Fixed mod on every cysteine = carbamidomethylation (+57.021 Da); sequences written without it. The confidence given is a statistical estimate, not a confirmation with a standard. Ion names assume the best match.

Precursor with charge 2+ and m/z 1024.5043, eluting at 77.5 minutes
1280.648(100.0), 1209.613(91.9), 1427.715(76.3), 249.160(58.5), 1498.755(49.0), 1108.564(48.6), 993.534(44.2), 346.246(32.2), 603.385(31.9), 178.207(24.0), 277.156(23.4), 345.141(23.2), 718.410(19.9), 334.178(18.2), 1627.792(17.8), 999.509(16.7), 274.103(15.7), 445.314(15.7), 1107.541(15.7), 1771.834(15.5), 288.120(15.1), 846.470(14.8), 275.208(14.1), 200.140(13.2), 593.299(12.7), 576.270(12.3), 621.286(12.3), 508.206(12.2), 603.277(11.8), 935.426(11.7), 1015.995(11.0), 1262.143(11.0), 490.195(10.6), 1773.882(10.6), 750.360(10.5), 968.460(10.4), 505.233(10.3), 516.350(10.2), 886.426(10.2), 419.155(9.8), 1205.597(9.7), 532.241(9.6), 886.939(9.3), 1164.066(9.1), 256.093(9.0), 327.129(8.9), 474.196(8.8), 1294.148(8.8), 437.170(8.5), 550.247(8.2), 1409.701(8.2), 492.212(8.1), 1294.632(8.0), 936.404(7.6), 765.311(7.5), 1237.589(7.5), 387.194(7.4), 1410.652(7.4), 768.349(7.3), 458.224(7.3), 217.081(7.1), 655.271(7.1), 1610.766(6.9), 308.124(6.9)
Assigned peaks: AK internal (200.140) | SE internal (217.081) | a(2) (249.160) | GSE-H2O internal (256.093) | GSE internal (274.103) | y(2) (275.208) | b(2) (277.156) | SEA internal (288.120) | YGS internal (308.124) | b(3) (334.178) | GSEA internal (345.141) | y(3) (346.246) | YGSE internal (437.170) | y(4) (445.314) | TDFQ internal (492.212) | y(5) (516.350) | b(5)-H2O (532.241) | b(5) (550.247) | b(6)-H2O (603.277) | y(6) (603.385) | b(6) (621.286) | y(7) (718.410) | b(7) (768.349) | y(8) (846.470) | y(17)++ (886.426) | y(9) (993.534) | parent-NH3++ (1015.995) | y(10) (1108.564) | y(11) (1209.613) | y(12) (1280.648) | y(13)-H2O (1409.701) | y(13) (1427.715) | y(14) (1498.755) | y(15)-NH3 (1610.766) | y(15) (1627.792) | y(17) (1771.834)
Best hit: LYGSEAFATDFQDSAVAKK
Assignment confidence: confident
Competing matches: none close
PTMs: none; Elemental formula: C92H138N22O31; Theoretical neutral mass: 2046.9898 Da; Cleavages seen: 16 of 18; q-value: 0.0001; Measured neutral mass: 2046.994 Da; Order not fixed by the main ion series: L1-Y2

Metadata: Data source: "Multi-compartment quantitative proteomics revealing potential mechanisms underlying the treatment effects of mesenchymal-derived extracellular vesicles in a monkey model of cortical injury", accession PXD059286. Sample origin: Macaca mulatta. Experimental condition: material: depleted plasma; health: cortical injury of primary motor cortex; time: 14 days after injury (before second infusion). The peptides come from proteins digested with trypsin. Spectra from Orbitrap Fusion Lumos, fragmentation method HCD.